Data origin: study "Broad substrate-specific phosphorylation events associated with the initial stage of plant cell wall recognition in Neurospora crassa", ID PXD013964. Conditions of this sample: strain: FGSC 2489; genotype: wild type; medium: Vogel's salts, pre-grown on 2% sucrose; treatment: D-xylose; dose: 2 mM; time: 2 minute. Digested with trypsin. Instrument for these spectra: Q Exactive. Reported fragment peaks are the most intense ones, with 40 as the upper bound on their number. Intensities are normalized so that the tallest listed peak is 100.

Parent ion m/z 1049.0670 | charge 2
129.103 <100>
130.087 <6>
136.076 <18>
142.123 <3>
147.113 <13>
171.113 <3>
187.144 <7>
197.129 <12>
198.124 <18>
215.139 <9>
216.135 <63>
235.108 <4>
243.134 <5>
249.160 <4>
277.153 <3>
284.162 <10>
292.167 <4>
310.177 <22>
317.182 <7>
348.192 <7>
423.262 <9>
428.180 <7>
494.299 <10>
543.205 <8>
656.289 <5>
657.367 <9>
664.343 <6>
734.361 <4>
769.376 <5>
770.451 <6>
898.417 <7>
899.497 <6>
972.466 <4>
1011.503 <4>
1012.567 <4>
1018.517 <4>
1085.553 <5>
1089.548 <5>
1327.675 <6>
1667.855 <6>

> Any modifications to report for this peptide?
None.

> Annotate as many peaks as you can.
  129.103 y1-18
  130.087 y1-17
  136.076 imm. Y
  147.113 y1
  187.144 a2
  197.129 b2-18
  215.139 b2
  284.162 b3-18
  292.167 y2-18
  310.177 y2
  317.182 TSK internal
  348.192 IYA internal
  423.262 y3
  428.180 PSNE internal
  494.299 y4
  543.205 PSNED internal
  656.289 PSNEDL internal
  657.367 y5
  664.343 b12^2+
  770.451 y6
  899.497 y7
  972.466 b9
  1012.567 y8
  1085.553 b10
  1327.675 b12
  1667.855 y14

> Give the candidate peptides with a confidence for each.
LTSKPSNEDLLEIYALYK
Match confidence: 0.90

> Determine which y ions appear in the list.
y1, y2, y3, y4, y5, y6, y7, y8 and y14.

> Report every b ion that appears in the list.
b2, b9, b10 and b12.